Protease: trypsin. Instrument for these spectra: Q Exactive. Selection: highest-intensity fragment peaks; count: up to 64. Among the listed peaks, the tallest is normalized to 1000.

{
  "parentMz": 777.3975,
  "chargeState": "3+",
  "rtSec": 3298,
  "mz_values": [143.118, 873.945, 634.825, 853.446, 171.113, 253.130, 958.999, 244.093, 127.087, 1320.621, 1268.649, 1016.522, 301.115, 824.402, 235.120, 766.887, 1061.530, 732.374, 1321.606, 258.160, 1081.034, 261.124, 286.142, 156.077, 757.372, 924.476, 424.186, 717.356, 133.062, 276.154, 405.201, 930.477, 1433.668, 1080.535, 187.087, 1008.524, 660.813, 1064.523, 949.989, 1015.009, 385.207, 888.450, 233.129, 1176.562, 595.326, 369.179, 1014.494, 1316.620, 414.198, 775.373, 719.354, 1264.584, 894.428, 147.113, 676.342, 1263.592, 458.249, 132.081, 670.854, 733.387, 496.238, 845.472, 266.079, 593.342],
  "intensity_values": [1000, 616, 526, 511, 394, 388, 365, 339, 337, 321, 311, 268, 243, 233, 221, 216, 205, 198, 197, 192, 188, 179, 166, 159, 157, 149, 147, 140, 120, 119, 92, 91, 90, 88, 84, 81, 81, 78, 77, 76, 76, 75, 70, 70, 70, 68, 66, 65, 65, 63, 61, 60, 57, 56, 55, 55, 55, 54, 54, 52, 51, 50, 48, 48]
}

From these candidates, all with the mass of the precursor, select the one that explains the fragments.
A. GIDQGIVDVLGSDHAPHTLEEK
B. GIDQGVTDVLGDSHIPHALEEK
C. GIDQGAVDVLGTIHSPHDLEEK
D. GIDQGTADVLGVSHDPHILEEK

The answer is A. Number of matched b and y ions: 20 for A, 9 for B, 10 for C and 9 for D.

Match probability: 0.99
Ions assigned: 147.113: y1; 276.154: y2; 405.201: y3; 853.446: y7; 924.476: y8; 1061.530: y9; 1176.562: y10; 1263.592: y11; 1320.621: y12; 660.813: y12²⁺; 717.356: y13²⁺; 766.887: y14²⁺; 824.402: y15²⁺; 873.945: y16²⁺; 930.477: y17²⁺; 958.999: y18²⁺; 1080.535: y20²⁺; 171.113: b2; 286.142: b3; 414.198: b4; 949.989: y18-H2O²⁺; 1014.494: y19-NH3²⁺; 143.118: a2; 235.120: int(PH); 244.093: int(DQ); 301.115: int(DQG); 385.207: int(GIVD); 1081.034: y20²⁺+i